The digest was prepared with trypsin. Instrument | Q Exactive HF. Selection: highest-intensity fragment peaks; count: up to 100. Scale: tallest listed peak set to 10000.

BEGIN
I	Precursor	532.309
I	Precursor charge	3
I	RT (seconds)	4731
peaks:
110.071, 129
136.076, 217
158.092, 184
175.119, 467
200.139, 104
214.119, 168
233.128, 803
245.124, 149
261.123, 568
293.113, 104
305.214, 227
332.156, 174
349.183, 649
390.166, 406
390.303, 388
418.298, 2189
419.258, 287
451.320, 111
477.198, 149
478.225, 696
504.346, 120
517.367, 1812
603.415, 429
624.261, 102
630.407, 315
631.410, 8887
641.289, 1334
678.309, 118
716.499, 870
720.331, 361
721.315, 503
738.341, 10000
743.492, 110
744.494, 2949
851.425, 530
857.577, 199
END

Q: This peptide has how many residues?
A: The peptide is 11 residues long.

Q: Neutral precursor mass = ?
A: That works out to 1593.905 Da: (m/z − 1.00728) × 3.

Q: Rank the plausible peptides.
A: [+304.2071]-LVNILPYESSR [0.99]

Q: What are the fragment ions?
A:
ion	m/z
immonium Y	136.076
y1-NH3	158.092
y1	175.119
int(VN)	214.119
int(PY-CO)	233.128
y2-NH3	245.124
int(PY)	261.123
int(YE)	293.113
tag ion	305.214
y3-NH3	332.156
y3	349.183
int(PYE)	390.166
a1	390.303
b1	418.298
int(PYES)	477.198
y4	478.225
b2	517.367
a3	603.415
y5-NH3	624.261
b3	631.410
y5	641.289
a4	716.499
y6-H2O	720.331
y6-NH3	721.315
y6	738.341
b4	744.494
y7	851.425
b5	857.577

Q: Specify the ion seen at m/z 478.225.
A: The ion y4 gives the peak at m/z 478.225; it corresponds to the last 4 residues (ESSR), charge 1+.

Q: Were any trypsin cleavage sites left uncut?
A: No missed sites.